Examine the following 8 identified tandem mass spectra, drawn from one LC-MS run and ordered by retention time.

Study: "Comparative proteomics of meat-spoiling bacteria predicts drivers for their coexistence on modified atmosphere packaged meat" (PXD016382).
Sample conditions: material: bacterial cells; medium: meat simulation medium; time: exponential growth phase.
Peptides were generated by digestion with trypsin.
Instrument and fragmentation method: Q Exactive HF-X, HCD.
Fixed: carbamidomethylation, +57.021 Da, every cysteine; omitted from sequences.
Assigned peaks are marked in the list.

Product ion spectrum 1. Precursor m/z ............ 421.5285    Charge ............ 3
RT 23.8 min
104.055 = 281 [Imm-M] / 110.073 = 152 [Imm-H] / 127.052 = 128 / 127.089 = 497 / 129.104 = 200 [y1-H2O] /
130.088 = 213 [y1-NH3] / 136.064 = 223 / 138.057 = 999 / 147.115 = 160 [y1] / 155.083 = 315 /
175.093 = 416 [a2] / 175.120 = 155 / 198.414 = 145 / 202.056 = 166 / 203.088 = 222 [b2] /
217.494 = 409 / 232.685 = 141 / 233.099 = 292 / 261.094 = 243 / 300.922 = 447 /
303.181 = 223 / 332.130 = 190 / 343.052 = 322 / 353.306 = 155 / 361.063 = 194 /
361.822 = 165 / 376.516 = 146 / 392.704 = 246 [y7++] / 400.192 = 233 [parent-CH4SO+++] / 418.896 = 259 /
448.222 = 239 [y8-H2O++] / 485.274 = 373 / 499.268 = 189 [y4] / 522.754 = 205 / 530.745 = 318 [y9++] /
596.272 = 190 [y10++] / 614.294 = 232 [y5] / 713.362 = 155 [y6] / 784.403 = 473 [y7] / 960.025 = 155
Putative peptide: AMM[+15.9949]EAVDHNTK
Assignment confidence: 90%
Other possibilities: AM[+15.9949]MEAVDHNTK (confidence 5%)
The fragments leave the site open.
Monoisotopic mass: 1261.5431 Da

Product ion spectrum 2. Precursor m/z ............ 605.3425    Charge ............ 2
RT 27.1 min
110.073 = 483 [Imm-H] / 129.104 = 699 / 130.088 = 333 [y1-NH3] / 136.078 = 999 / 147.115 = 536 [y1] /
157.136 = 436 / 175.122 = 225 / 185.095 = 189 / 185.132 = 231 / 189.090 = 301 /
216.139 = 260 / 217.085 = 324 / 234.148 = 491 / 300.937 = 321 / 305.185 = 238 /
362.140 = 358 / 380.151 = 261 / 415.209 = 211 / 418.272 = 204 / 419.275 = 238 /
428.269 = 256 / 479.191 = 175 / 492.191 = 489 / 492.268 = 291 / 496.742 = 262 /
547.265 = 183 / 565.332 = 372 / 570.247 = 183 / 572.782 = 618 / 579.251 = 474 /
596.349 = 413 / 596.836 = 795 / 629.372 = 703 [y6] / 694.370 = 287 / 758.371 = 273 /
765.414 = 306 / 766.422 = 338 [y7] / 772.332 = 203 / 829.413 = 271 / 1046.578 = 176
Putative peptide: QTLTHPSGQLK
Assignment confidence: 90%
Monoisotopic mass: 1208.6513 Da

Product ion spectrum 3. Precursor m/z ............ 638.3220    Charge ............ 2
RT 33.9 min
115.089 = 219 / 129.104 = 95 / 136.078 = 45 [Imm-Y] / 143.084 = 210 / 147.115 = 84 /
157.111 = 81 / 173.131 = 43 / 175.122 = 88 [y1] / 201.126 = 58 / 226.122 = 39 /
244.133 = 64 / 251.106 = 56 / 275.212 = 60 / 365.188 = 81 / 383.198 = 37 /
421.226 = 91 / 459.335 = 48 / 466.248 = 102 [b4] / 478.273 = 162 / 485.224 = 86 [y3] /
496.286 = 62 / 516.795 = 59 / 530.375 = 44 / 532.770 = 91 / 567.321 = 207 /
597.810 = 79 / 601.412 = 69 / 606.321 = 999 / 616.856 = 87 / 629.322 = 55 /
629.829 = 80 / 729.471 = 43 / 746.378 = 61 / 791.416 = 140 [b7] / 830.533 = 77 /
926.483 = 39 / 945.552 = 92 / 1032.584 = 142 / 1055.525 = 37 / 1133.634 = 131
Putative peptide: RPPDLPDYM[+15.9949]R
Assignment confidence: 90%
Monoisotopic mass: 1274.6078 Da

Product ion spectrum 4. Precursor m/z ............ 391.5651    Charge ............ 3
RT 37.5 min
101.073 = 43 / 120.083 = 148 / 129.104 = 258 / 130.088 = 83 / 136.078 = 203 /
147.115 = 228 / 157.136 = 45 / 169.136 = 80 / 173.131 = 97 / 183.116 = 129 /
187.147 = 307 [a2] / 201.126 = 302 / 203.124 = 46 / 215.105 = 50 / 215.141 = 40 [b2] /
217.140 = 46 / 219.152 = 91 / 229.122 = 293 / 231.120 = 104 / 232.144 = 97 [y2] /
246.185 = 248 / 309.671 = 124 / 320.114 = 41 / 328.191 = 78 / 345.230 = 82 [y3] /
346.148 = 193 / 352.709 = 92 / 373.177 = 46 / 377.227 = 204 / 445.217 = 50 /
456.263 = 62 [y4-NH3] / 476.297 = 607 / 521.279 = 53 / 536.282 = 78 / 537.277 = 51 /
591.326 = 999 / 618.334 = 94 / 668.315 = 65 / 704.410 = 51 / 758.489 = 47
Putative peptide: TIKLEDQLGR
Assignment confidence: 90%
Monoisotopic mass: 1171.6561 Da

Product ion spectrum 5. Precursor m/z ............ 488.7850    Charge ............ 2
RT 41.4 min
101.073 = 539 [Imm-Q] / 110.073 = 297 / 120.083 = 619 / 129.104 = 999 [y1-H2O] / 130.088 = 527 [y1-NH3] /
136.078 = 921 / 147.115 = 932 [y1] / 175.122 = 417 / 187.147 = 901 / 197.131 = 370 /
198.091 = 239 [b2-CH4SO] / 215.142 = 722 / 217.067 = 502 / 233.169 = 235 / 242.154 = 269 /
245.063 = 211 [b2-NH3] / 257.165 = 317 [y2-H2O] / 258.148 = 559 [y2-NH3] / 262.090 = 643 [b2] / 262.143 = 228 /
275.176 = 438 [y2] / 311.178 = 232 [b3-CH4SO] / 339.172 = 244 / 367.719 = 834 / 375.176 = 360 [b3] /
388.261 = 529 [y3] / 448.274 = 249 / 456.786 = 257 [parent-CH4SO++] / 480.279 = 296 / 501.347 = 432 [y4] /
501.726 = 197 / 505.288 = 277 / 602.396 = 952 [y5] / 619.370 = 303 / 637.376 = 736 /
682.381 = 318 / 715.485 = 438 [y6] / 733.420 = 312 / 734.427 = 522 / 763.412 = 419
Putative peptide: M[+15.9949]NLTLLQK
Assignment confidence: 99%
Monoisotopic mass: 975.5423 Da

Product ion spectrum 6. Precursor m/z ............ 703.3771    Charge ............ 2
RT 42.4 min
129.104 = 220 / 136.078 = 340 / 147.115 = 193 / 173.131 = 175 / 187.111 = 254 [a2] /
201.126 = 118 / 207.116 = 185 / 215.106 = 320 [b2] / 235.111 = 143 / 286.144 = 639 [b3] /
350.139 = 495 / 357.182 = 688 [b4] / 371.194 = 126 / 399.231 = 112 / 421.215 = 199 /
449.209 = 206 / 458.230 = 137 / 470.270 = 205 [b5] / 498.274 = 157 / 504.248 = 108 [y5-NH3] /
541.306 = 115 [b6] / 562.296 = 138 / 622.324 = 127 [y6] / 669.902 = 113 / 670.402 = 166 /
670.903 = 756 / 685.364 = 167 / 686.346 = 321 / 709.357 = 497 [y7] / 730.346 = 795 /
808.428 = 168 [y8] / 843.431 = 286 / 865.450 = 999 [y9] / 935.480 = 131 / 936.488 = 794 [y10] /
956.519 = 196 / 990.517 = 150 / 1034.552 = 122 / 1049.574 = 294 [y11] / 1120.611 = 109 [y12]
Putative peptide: DVAALAGVSTSTASR
Assignment confidence: 99%
Monoisotopic mass: 1404.7209 Da

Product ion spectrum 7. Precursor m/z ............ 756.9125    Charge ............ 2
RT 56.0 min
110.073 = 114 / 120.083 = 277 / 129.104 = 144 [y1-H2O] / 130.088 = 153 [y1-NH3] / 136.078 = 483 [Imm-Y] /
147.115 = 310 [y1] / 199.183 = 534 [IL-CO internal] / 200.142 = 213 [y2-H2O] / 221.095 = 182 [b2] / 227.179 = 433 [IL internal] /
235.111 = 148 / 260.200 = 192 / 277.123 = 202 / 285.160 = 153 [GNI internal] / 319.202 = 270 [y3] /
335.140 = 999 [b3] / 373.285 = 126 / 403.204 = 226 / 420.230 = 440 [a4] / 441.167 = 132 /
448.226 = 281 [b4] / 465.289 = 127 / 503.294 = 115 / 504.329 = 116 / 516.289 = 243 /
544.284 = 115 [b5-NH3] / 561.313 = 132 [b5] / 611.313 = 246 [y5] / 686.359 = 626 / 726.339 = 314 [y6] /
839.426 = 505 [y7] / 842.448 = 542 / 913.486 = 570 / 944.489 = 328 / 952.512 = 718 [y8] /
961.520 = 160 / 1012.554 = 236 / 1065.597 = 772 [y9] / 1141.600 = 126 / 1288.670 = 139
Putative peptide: YGNILLLDYETAK
Assignment confidence: 99%
Monoisotopic mass: 1511.7872 Da

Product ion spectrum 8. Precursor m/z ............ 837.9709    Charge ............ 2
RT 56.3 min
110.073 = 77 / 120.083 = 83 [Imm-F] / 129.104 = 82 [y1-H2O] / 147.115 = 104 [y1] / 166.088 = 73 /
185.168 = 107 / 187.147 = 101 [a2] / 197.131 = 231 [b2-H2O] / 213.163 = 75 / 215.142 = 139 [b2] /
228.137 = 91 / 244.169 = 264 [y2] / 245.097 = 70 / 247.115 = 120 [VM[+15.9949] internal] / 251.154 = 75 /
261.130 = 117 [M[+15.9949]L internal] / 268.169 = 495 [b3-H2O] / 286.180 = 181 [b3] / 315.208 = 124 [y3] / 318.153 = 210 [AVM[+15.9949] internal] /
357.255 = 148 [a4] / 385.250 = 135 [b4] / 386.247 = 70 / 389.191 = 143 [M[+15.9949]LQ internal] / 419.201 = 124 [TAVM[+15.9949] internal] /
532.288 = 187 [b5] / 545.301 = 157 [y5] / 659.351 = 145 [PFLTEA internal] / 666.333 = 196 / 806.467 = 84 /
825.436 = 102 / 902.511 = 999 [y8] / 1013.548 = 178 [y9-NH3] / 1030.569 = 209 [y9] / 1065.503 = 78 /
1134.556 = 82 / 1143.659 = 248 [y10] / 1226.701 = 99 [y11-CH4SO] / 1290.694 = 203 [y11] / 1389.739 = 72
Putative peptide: ITAVM[+15.9949]LQPFLTEAPK
Assignment confidence: 99%
Monoisotopic mass: 1673.9062 Da